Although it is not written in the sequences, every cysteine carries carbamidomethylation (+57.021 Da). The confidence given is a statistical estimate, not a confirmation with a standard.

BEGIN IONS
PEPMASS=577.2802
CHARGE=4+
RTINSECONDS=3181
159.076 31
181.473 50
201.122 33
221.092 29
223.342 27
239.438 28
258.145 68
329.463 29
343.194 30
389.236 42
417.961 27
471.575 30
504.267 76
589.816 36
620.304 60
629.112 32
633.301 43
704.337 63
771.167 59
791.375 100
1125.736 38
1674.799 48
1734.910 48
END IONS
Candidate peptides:
- TGTNRKFGYVDFESAEDLEK	90%
Theoretical neutral mass: 2305.0863 Da; Precursor error: +2.4 ppm; Source protein: Nucleolin (Ncl, P09405); Position in protein: 345-364; Order not shown by the fragments: T1-G2, T3-D11, F12-E13, L18-K20
Fragment annotation: [(159.076, "b2"), (221.092, "int GY"), (258.145, "y2-18"), (389.236, "y3"), (504.267, "y4"), (620.304, "b11(2+)"), (633.301, "y5"), (704.337, "y6"), (791.375, "y7")]

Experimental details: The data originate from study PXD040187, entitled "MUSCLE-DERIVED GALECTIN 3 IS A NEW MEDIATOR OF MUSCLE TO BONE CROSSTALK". The sample was prepared from Mus musculus. The protein sample was treated with trypsin for digestion. The spectra were recorded on Q Exactive.